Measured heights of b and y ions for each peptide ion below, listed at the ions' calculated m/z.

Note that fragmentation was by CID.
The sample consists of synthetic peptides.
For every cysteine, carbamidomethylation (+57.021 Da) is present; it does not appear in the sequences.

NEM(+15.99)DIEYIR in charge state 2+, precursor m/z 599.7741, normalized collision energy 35
m/z 580.31 I 1000 <y4> / m/z 955.46 I 950 <y7> / m/z 808.42 I 640 <y6> / m/z 451.27 I 630 <y3> / m/z 693.39 I 270 <y5>
m/z 619.24 I 240 <b5> / m/z 542.75 I 220 <y8(2+)> / m/z 288.20 I 200 <y2> / m/z 1024.43 I 200 <b8> / m/z 506.16 I 190 <b4>
m/z 748.28 I 190 <b6> / m/z 244.09 I 180 <b2> / m/z 478.23 I 150 <y7(2+)> / m/z 391.13 I 140 <b3> / m/z 911.35 I 120 <b7>
m/z 175.12 I 80 <y1>

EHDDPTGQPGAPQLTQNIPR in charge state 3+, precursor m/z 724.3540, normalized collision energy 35
m/z 646.36 I 1000 <y12(2+)> / m/z 950.45 I 880 <b18(2+)> / m/z 533.80 I 770 <y9(2+)> / m/z 880.34 I 750 <b8> / m/z 553.23 I 490 <b11(2+)>
m/z 1105.45 I 490 <b11> / m/z 1066.60 I 460 <y9> / m/z 272.17 I 220 <y2> / m/z 627.36 I 110 <y5> / m/z 772.85 I 80 <b15(2+)>
m/z 893.90 I 80 <b17(2+)> / m/z 497.16 I 70 <b4> / m/z 499.30 I 70 <y4> / m/z 836.88 I 70 <b16(2+)> / m/z 837.95 I 70 <y16(2+)>
m/z 841.49 I 70 <y7> / m/z 517.71 I 60 <b10(2+)> / m/z 665.79 I 60 <b13(2+)> / m/z 385.26 I 50 <y3> / m/z 569.32 I 40 <y10(2+)>
m/z 695.26 I 40 <b6> / m/z 601.76 I 30 <b12(2+)> / m/z 710.39 I 30 <y13(2+)> / m/z 1291.71 I 30 <y12> / m/z 440.68 I 20 <b8(2+)>
m/z 738.90 I 20 <y14(2+)> / m/z 752.28 I 20 <b7> / m/z 969.55 I 20 <y8> / m/z 998.97 I 20 <b19(2+)> / m/z 1034.42 I 20 <b10>
m/z 1137.64 I 20 <y10> / m/z 895.46 I 10 <y17(2+)> / m/z 952.98 I 10 <y18(2+)> / m/z 1194.66 I 10 <y11>

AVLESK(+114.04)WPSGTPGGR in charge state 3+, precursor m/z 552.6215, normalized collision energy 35
m/z 364.69 I 1000 <y8(2+)> / m/z 743.38 I 920 <y13(2+)> / m/z 457.73 I 480 <y9(2+)> / m/z 622.31 I 400 <y11(2+)> / m/z 928.49 I 400 <b7>
m/z 386.21 I 300 <y4> / m/z 686.83 I 300 <y12(2+)> / m/z 464.75 I 280 <b7(2+)> / m/z 728.37 I 270 <y8> / m/z 742.41 I 190 <b6>
m/z 544.28 I 180 <y6> / m/z 413.24 I 140 <b4> / m/z 513.27 I 130 <b8(2+)> / m/z 631.32 I 130 <y7> / m/z 284.20 I 110 <b3>
m/z 171.11 I 100 <b2> / m/z 635.82 I 100 <b11(2+)> / m/z 500.27 I 80 <b5> / m/z 487.26 I 70 <y5> / m/z 578.80 I 70 <y10(2+)>
m/z 585.30 I 40 <b10(2+)> / m/z 193.61 I 20 <y4(2+)> / m/z 244.13 I 20 <y5(2+)> / m/z 289.16 I 20 <y3> / m/z 371.71 I 20 <b6(2+)>
m/z 712.86 I 20 <b13(2+)> / m/z 741.37 I 20 <b14(2+)> / m/z 792.91 I 20 <y14(2+)> / m/z 684.35 I 10 <b12(2+)>

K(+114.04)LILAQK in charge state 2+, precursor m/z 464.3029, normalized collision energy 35
m/z 572.38 I 1000 <y5> / m/z 356.23 I 410 <b2> / m/z 346.21 I 360 <y3> / m/z 459.29 I 300 <y4> / m/z 582.40 I 280 <b4>
m/z 781.49 I 250 <b6> / m/z 653.43 I 220 <b5> / m/z 469.31 I 120 <b3> / m/z 685.46 I 120 <y6> / m/z 275.17 I 110 <y2>
m/z 147.11 I 70 <y1>

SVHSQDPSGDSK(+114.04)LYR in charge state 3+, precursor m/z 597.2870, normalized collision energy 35
m/z 568.79 I 1000 <y9(2+)> / m/z 654.28 I 420 <b6> / m/z 733.85 I 100 <y12(2+)> / m/z 451.27 I 90 <y3> / m/z 338.18 I 80 <y2>
m/z 390.72 I 80 <y5(2+)> / m/z 726.84 I 70 <b13(2+)> / m/z 780.44 I 60 <y5> / m/z 808.37 I 60 <b14(2+)> / m/z 952.48 I 50 <y7>
m/z 838.37 I 40 <b8> / m/z 895.46 I 40 <y6> / m/z 324.17 I 30 <b3> / m/z 411.20 I 30 <b4> / m/z 476.75 I 30 <y7(2+)>
m/z 505.71 I 30 <b10(2+)> / m/z 626.30 I 30 <y10(2+)> / m/z 670.30 I 30 <b12(2+)> / m/z 693.40 I 30 <y4> / m/z 802.38 I 30 <y13(2+)>
m/z 1010.42 I 30 <b10> / m/z 347.21 I 20 <y4(2+)> / m/z 419.69 I 20 <b8(2+)> / m/z 448.20 I 20 <b9(2+)> / m/z 539.26 I 20 <b5>
m/z 549.23 I 20 <b11(2+)> / m/z 175.12 I 10 <y1> / m/z 187.11 I 10 <b2> / m/z 520.26 I 10 <y8(2+)> / m/z 751.34 I 10 <b7>
m/z 1039.52 I 10 <y8>

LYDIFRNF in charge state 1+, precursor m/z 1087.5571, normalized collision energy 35
m/z 696.38 I 1000 <y5> / m/z 808.44 I 240 <b6> / m/z 922.48 I 170 <b7> / m/z 392.18 I 90 <b3> / m/z 811.41 I 90 <y6>
m/z 583.30 I 50 <y4> / m/z 436.23 I 20 <y3> / m/z 505.27 I 20 <b4> / m/z 652.33 I 20 <b5>

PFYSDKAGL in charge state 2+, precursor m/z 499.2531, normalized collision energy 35
m/z 753.38 I 1000 <y7> / m/z 245.13 I 340 <b2> / m/z 590.31 I 310 <y6> / m/z 900.45 I 160 <y8> / m/z 408.19 I 120 <b3>
m/z 388.26 I 50 <y4> / m/z 610.25 I 50 <b5> / m/z 503.28 I 30 <y5> / m/z 738.35 I 30 <b6> / m/z 809.38 I 30 <b7>
m/z 189.12 I 20 <y2> / m/z 405.20 I 20 <b7(2+)> / m/z 433.71 I 20 <b8(2+)> / m/z 450.73 I 20 <y8(2+)> / m/z 866.40 I 20 <b8>